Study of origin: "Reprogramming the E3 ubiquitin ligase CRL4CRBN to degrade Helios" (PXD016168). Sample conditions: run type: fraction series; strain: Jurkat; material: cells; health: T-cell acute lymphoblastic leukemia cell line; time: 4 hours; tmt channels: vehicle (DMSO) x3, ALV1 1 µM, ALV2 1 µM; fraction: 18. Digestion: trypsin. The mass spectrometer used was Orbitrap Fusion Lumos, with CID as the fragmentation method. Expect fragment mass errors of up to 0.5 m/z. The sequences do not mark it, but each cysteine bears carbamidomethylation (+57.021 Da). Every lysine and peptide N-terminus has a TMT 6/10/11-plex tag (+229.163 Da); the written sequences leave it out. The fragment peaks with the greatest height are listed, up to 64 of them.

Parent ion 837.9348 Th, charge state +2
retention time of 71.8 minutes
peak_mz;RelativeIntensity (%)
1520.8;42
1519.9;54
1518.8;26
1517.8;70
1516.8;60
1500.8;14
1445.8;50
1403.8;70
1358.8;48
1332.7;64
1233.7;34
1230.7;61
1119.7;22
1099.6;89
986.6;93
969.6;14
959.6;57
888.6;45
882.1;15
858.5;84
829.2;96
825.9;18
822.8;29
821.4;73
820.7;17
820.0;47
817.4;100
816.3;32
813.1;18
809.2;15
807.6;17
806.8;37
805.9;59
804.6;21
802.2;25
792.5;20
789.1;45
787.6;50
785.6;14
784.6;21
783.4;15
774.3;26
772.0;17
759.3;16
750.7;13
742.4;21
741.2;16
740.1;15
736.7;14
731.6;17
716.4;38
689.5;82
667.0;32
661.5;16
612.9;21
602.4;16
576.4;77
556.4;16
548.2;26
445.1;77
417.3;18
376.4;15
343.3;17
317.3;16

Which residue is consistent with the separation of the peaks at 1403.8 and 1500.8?
The gap is 97.0, which matches proline (P), residue mass 97.1.

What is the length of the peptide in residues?
Number of residues: 13.

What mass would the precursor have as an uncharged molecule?
1673.855 Da, where the mass equals 2 times (m/z − 1.00728).

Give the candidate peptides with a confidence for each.
SQMLQAACNVAPR
Estimated confidence: firm, 99%

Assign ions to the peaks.
317.3  b1
343.3  y3
417.3  a2
556.4  y5
576.4  b3
661.5  a4
689.5  b4
716.4  y6
787.6  y7
829.2  precursor-H2O++
858.5  y8
888.6  b6
959.6  b7
969.6  y9-NH3
986.6  y9
1099.6  y10
1119.7  b8
1230.7  y11
1233.7  b9
1332.7  b10
1358.8  y12
1403.8  b11
1500.8  b12